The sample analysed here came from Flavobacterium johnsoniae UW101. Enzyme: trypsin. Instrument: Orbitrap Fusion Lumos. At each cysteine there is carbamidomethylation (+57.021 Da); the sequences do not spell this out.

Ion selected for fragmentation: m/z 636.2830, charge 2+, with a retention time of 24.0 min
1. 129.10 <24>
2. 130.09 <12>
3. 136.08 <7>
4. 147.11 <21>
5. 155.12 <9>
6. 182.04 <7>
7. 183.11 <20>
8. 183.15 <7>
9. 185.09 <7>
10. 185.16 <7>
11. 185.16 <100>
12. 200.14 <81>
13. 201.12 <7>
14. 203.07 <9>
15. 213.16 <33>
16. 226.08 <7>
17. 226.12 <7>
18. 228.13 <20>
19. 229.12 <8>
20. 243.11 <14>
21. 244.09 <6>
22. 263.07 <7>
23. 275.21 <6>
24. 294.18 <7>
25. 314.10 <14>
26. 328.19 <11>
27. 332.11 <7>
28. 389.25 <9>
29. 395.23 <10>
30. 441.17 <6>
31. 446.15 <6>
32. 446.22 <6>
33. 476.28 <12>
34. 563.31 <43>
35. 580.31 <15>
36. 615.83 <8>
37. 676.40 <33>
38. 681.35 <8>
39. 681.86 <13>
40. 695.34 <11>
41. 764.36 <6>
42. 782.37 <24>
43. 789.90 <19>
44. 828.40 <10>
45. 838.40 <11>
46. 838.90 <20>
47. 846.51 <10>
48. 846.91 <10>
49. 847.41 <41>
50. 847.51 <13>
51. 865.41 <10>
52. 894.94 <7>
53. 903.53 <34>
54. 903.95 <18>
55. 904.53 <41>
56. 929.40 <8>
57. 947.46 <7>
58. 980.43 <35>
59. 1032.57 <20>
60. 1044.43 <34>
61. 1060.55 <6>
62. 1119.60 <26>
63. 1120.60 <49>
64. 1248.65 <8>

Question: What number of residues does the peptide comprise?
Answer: 11 amino acid residues.

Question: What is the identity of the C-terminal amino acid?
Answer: K, that is, lysine.

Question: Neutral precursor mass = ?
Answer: It is 1270.551 Da, since (m/z − 1.00728) × 2 gives that value.

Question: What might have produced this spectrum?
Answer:
- NLDM(+15.99)SDANTFK: confident

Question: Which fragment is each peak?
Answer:
| m/z | ion |
|---|---|
| 200.14 | a2 |
| 980.43 | y9-CH4SO |
| 1044.43 | y9 |
| 129.10 | y1-H2O |
| 782.37 | y7 |
| 147.11 | y1 |
| 228.13 | b2 |
| 580.31 | y5 |
| 130.09 | y1-NH3 |
| 695.34 | y6 |
| 865.41 | y8-CH4SO |
| 395.23 | y3 |
| 929.40 | y8 |
| 294.18 | y2 |
| 764.36 | y7-H2O |
Likely interfering peptide: VLDSENQSEGGILSSNKK (3+), giving b2 213.16, y2 275.21, b3 328.19, y3 389.25, y4 476.28, y5 563.31, y6 676.40, y8 846.51, y9 903.53, y10 1032.57, y11 1119.60